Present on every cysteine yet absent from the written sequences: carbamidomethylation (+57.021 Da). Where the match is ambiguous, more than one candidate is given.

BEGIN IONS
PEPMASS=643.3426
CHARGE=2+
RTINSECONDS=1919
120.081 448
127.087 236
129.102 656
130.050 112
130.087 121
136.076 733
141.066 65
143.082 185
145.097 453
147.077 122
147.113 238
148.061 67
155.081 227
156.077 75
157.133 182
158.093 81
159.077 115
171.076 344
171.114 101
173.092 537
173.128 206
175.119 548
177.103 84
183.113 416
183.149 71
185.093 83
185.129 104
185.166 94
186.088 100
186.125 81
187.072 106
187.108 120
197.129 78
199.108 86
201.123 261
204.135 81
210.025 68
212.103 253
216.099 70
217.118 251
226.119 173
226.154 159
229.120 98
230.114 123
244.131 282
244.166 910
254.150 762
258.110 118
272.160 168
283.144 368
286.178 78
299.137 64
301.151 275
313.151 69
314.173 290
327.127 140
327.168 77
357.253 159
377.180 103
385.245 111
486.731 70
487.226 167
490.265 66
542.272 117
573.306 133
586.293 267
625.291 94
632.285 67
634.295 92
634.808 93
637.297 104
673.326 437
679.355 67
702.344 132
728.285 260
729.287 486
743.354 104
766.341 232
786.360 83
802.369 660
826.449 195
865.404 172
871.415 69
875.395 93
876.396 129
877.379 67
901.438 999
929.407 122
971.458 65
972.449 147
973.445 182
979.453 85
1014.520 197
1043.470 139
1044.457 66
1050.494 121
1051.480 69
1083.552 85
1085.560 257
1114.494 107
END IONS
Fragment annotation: y1+ (175.119), y5+ (586.293), y6+ (673.326), y7+ (802.369), y8+ (901.438), y9+ (1014.520), y10+ (1085.560), b2+ (201.123), b3+ (272.160), b4+ (385.245), y1-NH3+ (158.093), b2-H2O+ (183.113), b3-H2O+ (254.150), a2+ (173.128), a3+ (244.166), a4+ (357.253), internal-TAI (286.178), internal-SPQ (313.151)
Possible peptides:
  VTAIVESPQGER - firm, 99%
PTMs: none; Error: +2.5 ppm; Matched intensity: 33%; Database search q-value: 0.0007; Order not shown by the fragments: V1-T2, P8-E11

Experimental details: Sample origin: Sporothrix sp. Extracellular vesicles were isolated from two sporotrichosis agents, Sporothrix brasiliensis and Sporothrix schenckii, grown on solid medium, and their protein cargo was characterised by label-free proteomics to find shared and species-specific components. Three biological replicates per species were run, mostly in technical duplicate. Proteolysis: trypsin. Tandem mass spectra were obtained on Orbitrap Exploris 480 by means of HCD fragmentation.